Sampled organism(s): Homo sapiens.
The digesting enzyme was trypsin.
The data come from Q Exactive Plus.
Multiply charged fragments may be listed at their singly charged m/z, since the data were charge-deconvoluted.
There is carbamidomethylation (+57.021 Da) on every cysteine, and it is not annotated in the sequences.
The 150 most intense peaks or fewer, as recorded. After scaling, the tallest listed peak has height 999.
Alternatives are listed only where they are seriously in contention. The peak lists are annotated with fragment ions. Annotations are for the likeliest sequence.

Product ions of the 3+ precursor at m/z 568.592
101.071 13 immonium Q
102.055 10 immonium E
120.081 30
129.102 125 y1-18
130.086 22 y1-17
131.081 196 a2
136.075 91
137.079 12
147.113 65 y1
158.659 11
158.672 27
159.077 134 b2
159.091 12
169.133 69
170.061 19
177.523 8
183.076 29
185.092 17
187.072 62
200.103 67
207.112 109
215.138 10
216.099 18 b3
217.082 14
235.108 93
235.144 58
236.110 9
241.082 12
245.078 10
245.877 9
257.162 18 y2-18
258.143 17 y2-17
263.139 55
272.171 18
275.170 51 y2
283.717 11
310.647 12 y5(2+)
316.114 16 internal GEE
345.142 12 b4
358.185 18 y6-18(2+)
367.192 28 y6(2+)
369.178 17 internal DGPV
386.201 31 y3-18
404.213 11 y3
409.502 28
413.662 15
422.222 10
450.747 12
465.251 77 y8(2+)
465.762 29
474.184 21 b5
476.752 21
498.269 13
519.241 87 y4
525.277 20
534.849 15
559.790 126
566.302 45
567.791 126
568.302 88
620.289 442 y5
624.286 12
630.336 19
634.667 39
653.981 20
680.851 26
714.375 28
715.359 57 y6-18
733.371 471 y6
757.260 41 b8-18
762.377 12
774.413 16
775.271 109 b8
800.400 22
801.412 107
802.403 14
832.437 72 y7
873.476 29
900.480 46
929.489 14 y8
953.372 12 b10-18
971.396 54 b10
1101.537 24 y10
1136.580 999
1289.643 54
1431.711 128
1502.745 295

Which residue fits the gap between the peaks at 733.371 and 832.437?
Delta = 99.066; match: valine (V) (residue mass 99.068).

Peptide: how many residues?
A total of 16 residues.

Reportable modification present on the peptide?
None.

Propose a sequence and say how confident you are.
{"SAGEEEDGPVLTDEQK": "99%"}